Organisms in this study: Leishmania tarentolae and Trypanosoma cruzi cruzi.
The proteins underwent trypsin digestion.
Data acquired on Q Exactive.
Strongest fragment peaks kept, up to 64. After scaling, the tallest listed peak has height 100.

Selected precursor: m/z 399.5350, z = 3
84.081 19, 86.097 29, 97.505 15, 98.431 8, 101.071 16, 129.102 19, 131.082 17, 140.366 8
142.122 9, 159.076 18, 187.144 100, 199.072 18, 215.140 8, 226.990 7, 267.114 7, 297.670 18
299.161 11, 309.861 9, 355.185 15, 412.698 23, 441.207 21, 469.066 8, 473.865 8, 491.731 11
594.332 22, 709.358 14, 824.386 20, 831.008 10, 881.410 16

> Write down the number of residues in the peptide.
The peptide has 11 residues.

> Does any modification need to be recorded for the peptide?
Yep: deamidation on N5.

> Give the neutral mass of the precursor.
Subtract 1.00728 from the m/z and multiply the result by 3: 1195.583 Da.

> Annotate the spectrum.
y5 = 594.33, y5(2+) = 297.67, y6 = 709.36, y6(2+) = 355.19, y7 = 824.39, y7(2+) = 412.70, y8 = 881.41, y8(2+) = 441.21, y9(2+) = 491.73, b2 = 215.14, y1-H2O = 129.10, a2 = 187.14, int TG-CO = 131.08, int TG = 159.08, imm(K-NH3) = 84.08, imm(L/I) = 86.10

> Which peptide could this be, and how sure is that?
* TITGN(+0.98)DGRFSK (0.99)

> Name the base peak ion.
The ion observed at m/z 187.144 is a2. It represents the first 2 residues (TI), charge 1+, minus CO.

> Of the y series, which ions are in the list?
y5, y6, y7, y8 and y9.

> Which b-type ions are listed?
b2.